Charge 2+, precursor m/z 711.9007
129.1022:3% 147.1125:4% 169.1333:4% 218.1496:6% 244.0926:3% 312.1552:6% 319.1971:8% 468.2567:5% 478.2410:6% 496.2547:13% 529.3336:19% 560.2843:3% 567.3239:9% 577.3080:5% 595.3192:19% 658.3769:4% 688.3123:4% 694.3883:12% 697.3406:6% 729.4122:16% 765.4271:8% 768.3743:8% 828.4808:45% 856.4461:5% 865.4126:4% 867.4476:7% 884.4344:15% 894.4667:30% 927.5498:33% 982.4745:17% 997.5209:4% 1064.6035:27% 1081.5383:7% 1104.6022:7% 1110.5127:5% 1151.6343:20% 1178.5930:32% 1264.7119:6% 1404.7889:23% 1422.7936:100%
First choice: GTLSHVVAEPITAK - 99%
Modified residues: none
Formula: C63H107N17O20
Bonds covered: 10 of 13
Protein: Large ribosomal subunit protein uL6 (rplF, A0A0V8RY56)
Position in protein: 31-44
Species: Schaalia odontolytica
Residues whose order the peaks leave open: G1-L3, P10-I11
Marked peaks:
129.1022:3%[y_1-H2O] 147.1125:4%[y_1] 169.1333:4%[none] 218.1496:6%[y_2] 244.0926:3%[none] 312.1552:6%[none] 319.1971:8%[y_3] 468.2567:5%[a_5] 478.2410:6%[b_5-H2O] 496.2547:13%[b_5] 529.3336:19%[y_5] 560.2843:3%[none] 567.3239:9%[y_11-H2O(2+)] 577.3080:5%[b_6-H2O] 595.3192:19%[b_6] 658.3769:4%[y_6] 688.3123:4%[none] 694.3883:12%[b_7] 697.3406:6%[none] 729.4122:16%[y_7] 765.4271:8%[b_8] 768.3743:8%[none] 828.4808:45%[y_8] 856.4461:5%[none] 865.4126:4%[none] 867.4476:7%[none] 884.4344:15%[none] 894.4667:30%[b_9] 927.5498:33%[y_9] 982.4745:17%[none] 997.5209:4%[none] 1064.6035:27%[y_10] 1081.5383:7%[none] 1104.6022:7%[b_11] 1110.5127:5%[none] 1151.6343:20%[y_11] 1178.5930:32%[none] 1264.7119:6%[none] 1404.7889:23%[none] 1422.7936:100%[precursor]

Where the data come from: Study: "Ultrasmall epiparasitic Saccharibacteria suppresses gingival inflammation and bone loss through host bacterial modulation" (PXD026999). organism=Schaalia odontolytica. Sample details: material: cell wall; medium: brain heart infusion (BHI) broth; time: 24 h growth; extract: mutanolysin-released cell wall proteins. Enzyme: trypsin. Acquired on Orbitrap Fusion.